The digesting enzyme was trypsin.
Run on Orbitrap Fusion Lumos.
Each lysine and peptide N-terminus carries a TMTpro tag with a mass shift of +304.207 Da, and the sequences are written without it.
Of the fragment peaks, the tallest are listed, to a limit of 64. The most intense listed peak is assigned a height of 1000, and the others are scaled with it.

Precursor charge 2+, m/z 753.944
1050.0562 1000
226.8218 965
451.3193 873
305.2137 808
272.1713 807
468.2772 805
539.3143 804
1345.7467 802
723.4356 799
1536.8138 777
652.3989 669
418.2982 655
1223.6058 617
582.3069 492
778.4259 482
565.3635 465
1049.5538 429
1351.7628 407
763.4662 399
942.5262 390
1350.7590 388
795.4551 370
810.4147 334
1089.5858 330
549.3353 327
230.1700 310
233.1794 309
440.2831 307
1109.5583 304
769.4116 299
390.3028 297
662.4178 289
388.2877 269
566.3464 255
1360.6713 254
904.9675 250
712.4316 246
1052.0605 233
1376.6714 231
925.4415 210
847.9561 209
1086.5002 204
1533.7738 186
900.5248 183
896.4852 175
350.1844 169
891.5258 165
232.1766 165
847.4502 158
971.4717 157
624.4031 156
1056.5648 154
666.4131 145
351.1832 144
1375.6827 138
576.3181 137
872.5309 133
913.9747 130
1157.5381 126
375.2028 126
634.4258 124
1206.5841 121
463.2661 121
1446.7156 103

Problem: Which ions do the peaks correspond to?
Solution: 451.3193 [y1] | 712.4316 [y3] | 1089.5858 [y6] | 418.2982 [b1] | 565.3635 [b2] | 666.4131 [b3] | 795.4551 [b4] | 942.5262 [b5] | 1056.5648 [b6] | 390.3028 [a1] | 305.2137 [tag ion]

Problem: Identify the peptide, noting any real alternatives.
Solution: LFTEFNK
Probability correct: 99%
Another precursor seems to contribute: YAIAPAFTWRPDDK, charge 3, m/z 753.75; its peaks: 539.3143 [b2] | 566.3464 [y2] | 652.3989 [b3] | 723.4356 [b4] | 778.4259 [y4] | 891.5258 [b6] | 1536.8138 [y10]